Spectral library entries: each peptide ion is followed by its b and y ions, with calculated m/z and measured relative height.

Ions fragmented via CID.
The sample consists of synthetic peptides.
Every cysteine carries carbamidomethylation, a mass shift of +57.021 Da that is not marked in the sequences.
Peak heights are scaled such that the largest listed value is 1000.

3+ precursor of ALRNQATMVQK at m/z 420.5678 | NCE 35
606.328 (1000) = y5, 557.295 (846) = b10^2, 327.688 (615) = b6^2, 538.287 (539) = y9^2, 403.215 (385) = y7^2, 505.280 (385) = y4, 378.212 (308) = b7^2, 147.113 (231) = y1, 292.169 (231) = b5^2, 374.240 (231) = y3
303.668 (154) = y5^2, 583.331 (154) = b5, 185.128 (77) = b2, 275.171 (77) = y2, 443.732 (77) = b8^2, 493.266 (77) = b9^2, 654.368 (77) = b6, 677.365 (77) = y6

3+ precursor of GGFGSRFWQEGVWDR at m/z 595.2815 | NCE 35
761.358 (1000) = y6, 654.810 (840) = b12^2, 476.225 (770) = y3, 576.765 (730) = b10^2, 632.315 (550) = y5, 512.243 (450) = b9^2, 733.352 (230) = y11^2, 575.294 (180) = y4, 605.275 (150) = b11^2, 538.251 (130) = y8^2
448.214 (120) = b8^2, 889.416 (110) = y7, 895.421 (110) = b8, 835.397 (100) = y13^2, 709.342 (90) = b7, 689.836 (80) = y10^2, 562.273 (70) = b6, 290.146 (60) = y2, 445.212 (50) = y7^2, 747.849 (50) = b13^2
805.363 (50) = b14^2, 1023.480 (50) = b9, 262.119 (40) = b3, 611.786 (40) = y9^2, 319.140 (30) = b4, 381.182 (30) = y6^2, 288.150 (20) = y4^2, 316.661 (20) = y5^2, 1209.544 (20) = b11, 175.119 (10) = y1
406.172 (10) = b5

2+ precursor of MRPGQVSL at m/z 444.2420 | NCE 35
600.335 (1000) = y6, 288.149 (710) = b2, 378.722 (640) = y7^2, 669.350 (430) = b6, 219.134 (280) = y2, 756.436 (130) = y7, 570.282 (120) = b5, 318.202 (80) = y3, 335.179 (70) = b6^2, 132.102 (40) = y1
385.202 (30) = b3, 285.644 (20) = b5^2

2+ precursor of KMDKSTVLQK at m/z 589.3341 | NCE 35
525.287 (1000) = y9^2, 1049.566 (788) = y9, 918.525 (576) = y8, 1031.555 (545) = b9, 675.404 (515) = y6, 803.499 (515) = y7, 903.497 (515) = b8, 375.170 (273) = b3, 503.265 (273) = b4, 790.413 (273) = b7
516.281 (242) = b9^2, 388.255 (182) = y3, 459.766 (121) = y8^2, 487.324 (121) = y4, 260.143 (91) = b2, 275.171 (91) = y2, 691.344 (91) = b6, 402.253 (61) = y7^2, 452.252 (61) = b8^2

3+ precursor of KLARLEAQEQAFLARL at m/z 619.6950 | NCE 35
864.991 (1000) = y15^2, 690.430 (750) = y6, 584.328 (700) = b10^2, 808.449 (500) = y14^2, 472.324 (400) = y4, 520.298 (400) = b9^2, 818.488 (340) = y7, 693.380 (260) = b12^2, 359.240 (240) = y3, 582.409 (200) = b5
749.922 (180) = b13^2, 782.488 (160) = b7, 947.531 (160) = y8, 455.777 (150) = b8^2, 910.547 (130) = b8, 711.451 (110) = b6, 694.880 (100) = y12^2, 1039.589 (100) = b9, 785.441 (80) = b14^2, 288.203 (60) = y2
863.492 (60) = b15^2, 391.748 (50) = b7^2, 356.229 (40) = b6^2, 469.325 (40) = b4, 1146.627 (30) = y10, 242.186 (20) = b2, 310.200 (20) = y5^2, 474.269 (20) = y8^2, 538.298 (20) = y9^2, 573.817 (20) = y10^2
772.931 (20) = y13^2, 313.223 (10) = b3, 409.748 (10) = y7^2, 1075.589 (10) = y9, 1238.685 (10) = b11

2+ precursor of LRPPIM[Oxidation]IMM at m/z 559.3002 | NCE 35
484.775 (1000) = b8^2, 848.408 (580) = y7, 270.192 (280) = b2, 419.254 (140) = b7^2, 968.542 (120) = b8, 541.218 (100) = y4, 577.382 (100) = b5, 837.502 (100) = b7, 281.099 (40) = y2, 724.417 (40) = b6
232.653 (20) = b4^2, 362.712 (20) = b6^2, 502.758 (10) = y8^2

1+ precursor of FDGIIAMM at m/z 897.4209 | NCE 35
748.370 (1000) = b7, 617.329 (540) = b6, 635.326 (270) = y6, 546.292 (210) = b5, 465.220 (130) = y4, 433.208 (100) = b4, 578.304 (60) = y5, 320.124 (40) = b3, 281.099 (30) = y2, 750.352 (10) = y7

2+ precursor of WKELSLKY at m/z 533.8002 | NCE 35
885.519 (1000) = b7, 752.419 (970) = y6, 510.292 (830) = y4, 443.263 (730) = b7^2, 757.424 (490) = b6, 182.081 (360) = y1, 623.376 (270) = y5, 310.176 (190) = y2, 315.182 (180) = b2, 444.224 (140) = b3
880.514 (140) = y7, 423.260 (120) = y3, 557.308 (120) = b4, 440.761 (90) = y7^2, 279.158 (80) = b4^2, 644.340 (70) = b5, 312.192 (30) = y5^2, 379.216 (10) = b6^2

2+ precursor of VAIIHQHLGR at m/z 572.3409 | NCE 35
747.401 (1000) = y6, 487.288 (650) = y8^2, 610.342 (550) = y5, 430.746 (410) = y7^2, 482.283 (380) = y4, 374.204 (330) = y6^2, 860.485 (270) = y7, 284.197 (210) = b3, 522.807 (200) = y9^2, 534.340 (200) = b5
662.398 (190) = b6, 912.541 (130) = b8, 345.224 (120) = y3, 799.457 (90) = b7, 232.140 (80) = y2, 973.569 (60) = y8, 969.563 (50) = b9, 397.281 (40) = b4, 171.113 (30) = b2, 175.119 (20) = y1
485.285 (10) = b9^2

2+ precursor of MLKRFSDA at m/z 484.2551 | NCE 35
439.731 (1000) = b7^2, 723.378 (855) = y6, 418.735 (411) = y7^2, 362.193 (278) = y6^2, 595.283 (233) = y5, 245.132 (156) = b2, 836.462 (144) = y7, 382.218 (133) = b6^2, 205.082 (122) = y2, 529.328 (122) = b4
373.227 (100) = b3, 763.428 (100) = b6, 676.396 (89) = b5, 292.114 (44) = y3, 439.182 (44) = y4, 878.455 (33) = b7, 265.168 (11) = b4^2, 338.702 (11) = b5^2

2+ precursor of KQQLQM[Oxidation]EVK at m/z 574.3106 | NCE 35
1019.519 (1000) = y8, 501.258 (950) = b8^2, 510.263 (650) = y8^2, 902.440 (550) = b7, 891.460 (450) = y7, 1001.508 (450) = b8, 246.181 (400) = y2, 763.402 (250) = y6, 313.685 (200) = b5^2, 650.318 (200) = y5
773.397 (200) = b6, 498.303 (150) = b4, 522.259 (150) = y4, 257.161 (100) = b2, 375.224 (100) = y3, 387.202 (100) = b6^2, 446.234 (100) = y7^2, 451.724 (100) = b7^2, 626.362 (50) = b5

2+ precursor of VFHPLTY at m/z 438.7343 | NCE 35
695.388 (1000) = b6, 182.081 (730) = y1, 283.129 (330) = y2, 594.340 (320) = b5, 384.203 (280) = b3, 493.266 (250) = y4, 348.197 (160) = b6^2, 630.325 (60) = y5, 247.144 (40) = b2, 777.393 (40) = y6
396.213 (10) = y3

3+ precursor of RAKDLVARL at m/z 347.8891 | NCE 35
359.240 (1000) = y3, 458.309 (809) = y4, 292.679 (416) = b5^2, 236.137 (348) = b4^2, 471.267 (315) = b4, 356.240 (247) = b3, 571.393 (191) = y5, 229.658 (124) = y4^2, 286.200 (112) = y5^2, 342.214 (112) = b6^2
228.146 (101) = b2, 584.352 (56) = b5, 455.783 (45) = b8^2, 288.203 (34) = y2, 686.420 (22) = y6, 132.102 (11) = y1